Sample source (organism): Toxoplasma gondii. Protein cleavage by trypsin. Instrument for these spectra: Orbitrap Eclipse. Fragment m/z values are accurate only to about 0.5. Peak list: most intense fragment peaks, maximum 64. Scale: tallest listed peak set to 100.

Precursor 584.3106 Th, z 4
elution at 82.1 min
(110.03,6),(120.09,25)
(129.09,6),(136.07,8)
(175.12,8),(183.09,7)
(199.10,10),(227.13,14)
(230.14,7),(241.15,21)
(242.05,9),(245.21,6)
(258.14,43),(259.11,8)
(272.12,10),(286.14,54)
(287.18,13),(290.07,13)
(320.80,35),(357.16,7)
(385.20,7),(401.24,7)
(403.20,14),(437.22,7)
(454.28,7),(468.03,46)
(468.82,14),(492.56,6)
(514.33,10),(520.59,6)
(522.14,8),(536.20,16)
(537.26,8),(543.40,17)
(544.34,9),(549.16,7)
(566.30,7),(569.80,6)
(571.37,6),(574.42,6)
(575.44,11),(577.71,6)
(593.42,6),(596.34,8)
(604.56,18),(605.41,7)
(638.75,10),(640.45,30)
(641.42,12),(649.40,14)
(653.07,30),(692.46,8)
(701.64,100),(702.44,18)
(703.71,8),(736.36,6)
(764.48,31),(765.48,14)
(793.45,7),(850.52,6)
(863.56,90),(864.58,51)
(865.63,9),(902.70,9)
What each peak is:
175.12  y1
536.20  y10(2+)
604.56  y11(2+)
653.07  y12(2+)
701.64  y13(2+)
468.03  y13(3+)
902.70  y17(2+)
290.07  b2
403.20  b3
863.56  b16(2+)
454.28  y4-H2O
649.40  y6-NH3
272.12  b2-H2O
385.20  b3-H2O
110.03  H immonium
120.09  F immonium
Sequence: EC[Carbamidomethyl]IQAAFIPPHSGIFGHLLAR
Reliability: firm, 99%
Calculated monoisotopic mass: 2333.2103 Da
Error: +1.3 ppm
Matched intensity: 40%
Bonds covered: 9 of 20
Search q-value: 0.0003
From protein: Formation of crista junctions protein 1 (TGME49_213670, S8F910)
Species: Toxoplasma gondii
Neutral mass: 2333.213 Da
Residues the ladder does not order: E1-C2, A5-I8, S12-G16, H17-A20